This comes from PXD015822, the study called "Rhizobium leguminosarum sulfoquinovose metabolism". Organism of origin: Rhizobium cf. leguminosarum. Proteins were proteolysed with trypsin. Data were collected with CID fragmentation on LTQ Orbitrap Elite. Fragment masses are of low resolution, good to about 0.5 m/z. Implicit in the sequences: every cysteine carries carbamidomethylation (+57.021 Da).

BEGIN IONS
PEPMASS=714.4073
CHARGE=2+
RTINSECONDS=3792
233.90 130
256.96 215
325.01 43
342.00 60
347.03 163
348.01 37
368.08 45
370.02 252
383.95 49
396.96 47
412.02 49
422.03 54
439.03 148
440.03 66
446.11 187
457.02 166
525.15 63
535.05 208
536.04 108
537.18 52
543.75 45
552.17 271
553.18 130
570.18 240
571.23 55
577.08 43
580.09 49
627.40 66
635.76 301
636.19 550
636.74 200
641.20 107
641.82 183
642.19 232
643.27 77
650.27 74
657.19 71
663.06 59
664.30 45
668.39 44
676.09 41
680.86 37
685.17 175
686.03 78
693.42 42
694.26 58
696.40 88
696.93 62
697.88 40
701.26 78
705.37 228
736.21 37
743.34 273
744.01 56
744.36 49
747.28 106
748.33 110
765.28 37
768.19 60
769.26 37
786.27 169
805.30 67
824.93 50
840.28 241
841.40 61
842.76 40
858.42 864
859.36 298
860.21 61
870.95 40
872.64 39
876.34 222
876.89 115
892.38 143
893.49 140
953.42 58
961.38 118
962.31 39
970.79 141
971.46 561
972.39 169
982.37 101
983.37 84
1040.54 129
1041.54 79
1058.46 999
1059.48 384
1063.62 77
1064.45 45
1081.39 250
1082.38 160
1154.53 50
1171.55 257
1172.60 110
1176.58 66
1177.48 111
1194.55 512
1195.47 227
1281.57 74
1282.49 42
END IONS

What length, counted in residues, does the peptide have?
14 residues.

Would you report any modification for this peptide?
No, nothing to report.

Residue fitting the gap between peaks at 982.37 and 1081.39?
A residue mass of 99.07, that of valine (V), matches the observed gap of 99.02.

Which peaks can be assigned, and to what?
233.90	y2 +SK
347.03	y3 +I
446.11	y4 +V
642.19	y6 +PV
743.34	y7 +T
858.42	y8 +D
971.46	y9 +L
1058.46	y10 +S
1171.55	y11 +I
650.27	y12++ +Q
256.96	b3 +AGQ
370.02	b4 +I
457.02	b5 +S
570.18	b6 +L
685.17	b7 +D
786.27	b8 +T
982.37	b10 +PV
1081.39	b11 +V
1194.55	b12 +I
953.42	y9-H2O
1154.53	y11-NH3
439.03	b5-H2O
552.17	b6-H2O
768.19	b8-H2O
1176.58	b12-H2O
1177.48	b12-NH3
342.00	a4
657.19	a7
705.37	precursor-H2O++
571.23	b6 isotope
643.27	y6 isotope
686.03	b7 isotope
859.36	y8 isotope
972.39	y9 isotope
1059.48	y10 isotope
1082.38	b11 isotope
1172.60	y11 isotope
1195.47	b12 isotope

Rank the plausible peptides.
AGQISLDTPVVISK
Confidence: almost certain, 99%